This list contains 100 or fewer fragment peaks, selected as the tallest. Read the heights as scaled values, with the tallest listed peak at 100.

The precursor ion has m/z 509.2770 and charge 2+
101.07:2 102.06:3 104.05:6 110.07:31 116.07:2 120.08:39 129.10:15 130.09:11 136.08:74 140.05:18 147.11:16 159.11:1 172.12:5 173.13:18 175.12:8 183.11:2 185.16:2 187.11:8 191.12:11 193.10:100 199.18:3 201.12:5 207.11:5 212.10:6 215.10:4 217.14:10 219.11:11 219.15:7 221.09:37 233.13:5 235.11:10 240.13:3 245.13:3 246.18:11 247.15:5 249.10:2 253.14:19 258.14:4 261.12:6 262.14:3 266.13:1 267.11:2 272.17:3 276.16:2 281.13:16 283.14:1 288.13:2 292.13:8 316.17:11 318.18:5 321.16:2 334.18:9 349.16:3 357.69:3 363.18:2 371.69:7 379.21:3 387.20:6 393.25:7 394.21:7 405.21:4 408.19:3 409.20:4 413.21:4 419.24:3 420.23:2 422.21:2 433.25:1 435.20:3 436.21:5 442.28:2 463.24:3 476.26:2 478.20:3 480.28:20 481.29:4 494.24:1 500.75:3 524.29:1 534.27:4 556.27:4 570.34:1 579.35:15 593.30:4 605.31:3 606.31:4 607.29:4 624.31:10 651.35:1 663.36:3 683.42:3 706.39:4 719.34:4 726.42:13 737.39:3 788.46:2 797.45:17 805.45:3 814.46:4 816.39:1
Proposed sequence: GYAFVSFVK, 99%
PTMs: none | Theoretical neutral mass: 1016.5331 Da | Mass error: +6.2 ppm | Bonds covered: 7 of 8 | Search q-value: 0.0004 | Protein match: RE71384p (Rox8, Q8SZP5) | Position in protein: 137-145 | Protein's organism: Drosophila melanogaster | Measured neutral mass: 1016.539 Da
Peak identities: {"147.11": "y1 +K", "246.18": "y2 +V", "393.25": "y3 +F", "480.28": "y4 +S", "579.35": "y5 +V", "726.42": "y6 +F", "797.45": "y7 +A", "221.09": "b2 +GY", "292.13": "b3 +A", "129.10": "y1-H2O", "130.09": "y1-NH3", "607.29": "b6-H2O", "193.10": "a2", "159.11": "internal VS-CO", "187.11": "internal VS", "191.12": "internal AF-CO", "207.11": "internal YA-CO", "219.11": "internal AF", "219.15": "internal FV-CO", "235.11": "internal YA", "247.15": "internal FV", "316.17": "internal FVS-H2O", "318.18": "internal AFV", "334.18": "internal FVS", "433.25": "internal VSFV", "120.08": "imm F", "136.08": "imm Y"}

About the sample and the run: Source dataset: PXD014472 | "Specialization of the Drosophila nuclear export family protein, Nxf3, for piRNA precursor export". Organism(s): Drosophila melanogaster. Sample details: strain: w1118; material: ovary; genotype: wild type (control); time: 3-5 days old; treatment: Nxf3 immunoprecipitation; extract: anti-Nxf3 immunoprecipitate, on-bead trypsin digest. Proteins were cut into peptides with trypsin. Instrument: Q Exactive HF (fragmentation by HCD).